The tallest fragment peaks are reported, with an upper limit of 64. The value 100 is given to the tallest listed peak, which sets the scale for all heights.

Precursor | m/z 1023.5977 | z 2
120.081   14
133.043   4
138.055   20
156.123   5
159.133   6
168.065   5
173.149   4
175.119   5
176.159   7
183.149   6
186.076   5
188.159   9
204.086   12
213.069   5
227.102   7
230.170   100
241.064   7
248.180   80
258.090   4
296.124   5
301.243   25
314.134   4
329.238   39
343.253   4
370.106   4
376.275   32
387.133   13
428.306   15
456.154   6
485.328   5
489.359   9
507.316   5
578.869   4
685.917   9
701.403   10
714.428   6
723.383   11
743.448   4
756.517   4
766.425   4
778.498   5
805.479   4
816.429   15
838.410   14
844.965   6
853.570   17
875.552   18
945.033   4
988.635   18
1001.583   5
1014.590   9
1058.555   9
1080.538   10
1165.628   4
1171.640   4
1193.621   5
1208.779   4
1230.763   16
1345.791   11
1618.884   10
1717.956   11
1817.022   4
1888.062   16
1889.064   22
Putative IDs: {"[+229.1629]-VVGTDDIELPPGILK[+229.1629] with a sodium ion in place of a proton (+21.982 Da) (unlocalised)": "90%"}
Protein match: Hemocyanin type 1 (A0A7R6RYX0)
What each peak is:
120.081   14 "unassigned"
133.043   4 "unassigned"
138.055   20 "unassigned"
156.123   5 "unassigned"
159.133   6 "unassigned"
168.065   5 "unassigned"
173.149   4 "unassigned"
175.119   5 "unassigned"
176.159   7 "unassigned"
183.149   6 "unassigned"
186.076   5 "unassigned"
188.159   9 "unassigned"
204.086   12 "unassigned"
213.069   5 "unassigned"
227.102   7 "unassigned"
230.170   100 "intact tag"
241.064   7 "unassigned"
248.180   80 "unassigned"
258.090   4 "unassigned"
296.124   5 "unassigned"
301.243   25 "a1"
314.134   4 "unassigned"
329.238   39 "b1"
343.253   4 "unassigned"
370.106   4 "unassigned"
376.275   32 "y1"
387.133   13 "unassigned"
428.306   15 "b2"
456.154   6 "unassigned"
485.328   5 "b3"
489.359   9 "y2"
507.316   5 "unassigned"
578.869   4 "unassigned"
685.917   9 "unassigned"
701.403   10 "b5"
714.428   6 "unassigned"
723.383   11 "unassigned"
743.448   4 "unassigned"
756.517   4 "y5"
766.425   4 "unassigned"
778.498   5 "unassigned"
805.479   4 "unassigned"
816.429   15 "b6"
838.410   14 "unassigned"
844.965   6 "unassigned"
853.570   17 "y6"
875.552   18 "unassigned"
945.033   4 "unassigned"
988.635   18 "unassigned"
1001.583   5 "unassigned"
1014.590   9 "p-H2O++"
1058.555   9 "unassigned"
1080.538   10 "b8"
1165.628   4 "a9"
1171.640   4 "unassigned"
1193.621   5 "b9"
1208.779   4 "unassigned"
1230.763   16 "y9"
1345.791   11 "y10"
1618.884   10 "y13"
1717.956   11 "y14"
1817.022   4 "unassigned"
1888.062   16 "unassigned"
1889.064   22 "unassigned"

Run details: Sample source (organism): Haliotis discus hannai. The sample: run type: fraction series; material: cerebral ganglion; time of day: 00:00 (group D) and 12:00 (group L) mixed in TMT set. Digest: trypsin. Mass spectrometer LTQ FT, fragmentation HCD.